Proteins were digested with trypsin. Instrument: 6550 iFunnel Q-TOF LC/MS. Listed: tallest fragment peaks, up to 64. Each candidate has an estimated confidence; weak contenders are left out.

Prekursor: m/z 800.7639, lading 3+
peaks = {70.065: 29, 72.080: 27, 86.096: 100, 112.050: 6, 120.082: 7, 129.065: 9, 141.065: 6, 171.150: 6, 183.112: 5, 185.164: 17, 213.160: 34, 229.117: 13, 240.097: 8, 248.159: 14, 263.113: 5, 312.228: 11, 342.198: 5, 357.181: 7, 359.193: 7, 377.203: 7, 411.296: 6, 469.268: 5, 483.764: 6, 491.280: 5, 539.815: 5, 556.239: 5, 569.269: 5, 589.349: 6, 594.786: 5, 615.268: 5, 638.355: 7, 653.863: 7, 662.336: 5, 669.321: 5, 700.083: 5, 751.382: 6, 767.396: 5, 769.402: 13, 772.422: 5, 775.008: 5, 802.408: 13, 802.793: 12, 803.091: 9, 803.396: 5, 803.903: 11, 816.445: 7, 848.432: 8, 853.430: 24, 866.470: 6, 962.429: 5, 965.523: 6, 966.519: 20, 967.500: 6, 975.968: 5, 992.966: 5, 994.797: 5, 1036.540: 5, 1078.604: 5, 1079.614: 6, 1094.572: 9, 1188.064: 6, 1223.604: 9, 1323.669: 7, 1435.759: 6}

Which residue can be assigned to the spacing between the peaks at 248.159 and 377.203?
The gap comes to 129.044. The residue that fits is glutamate (E), residue mass 129.043.

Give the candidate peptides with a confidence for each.
  VLVVDDQPVIVEQLSEFLETK | 99%

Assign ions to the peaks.
86.096 [immonium L/I], 213.160 [b2], 70.065 [immonium P], 72.080 [immonium V], 853.430 [y7], 966.519 [y8], 185.164 [a2], 248.159 [y2], 769.402 [b7], 229.117 [int(VE)], 312.228 [b3], 1223.604 [y10], 1094.572 [y9], 359.193 [y3-H2O], 816.445 [y14²⁺], 120.082 [immonium F], 377.203 [y3], 483.764 [y8²⁺], 866.470 [b8], 1079.614 [b10+i], 1435.759 [y12], 965.523 [b9], 411.296 [b4], 1078.604 [b10], 1036.540 [y18-NH3²⁺]

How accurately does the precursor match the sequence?
The calculated m/z is 800.7685, so the error is -5.7 ppm.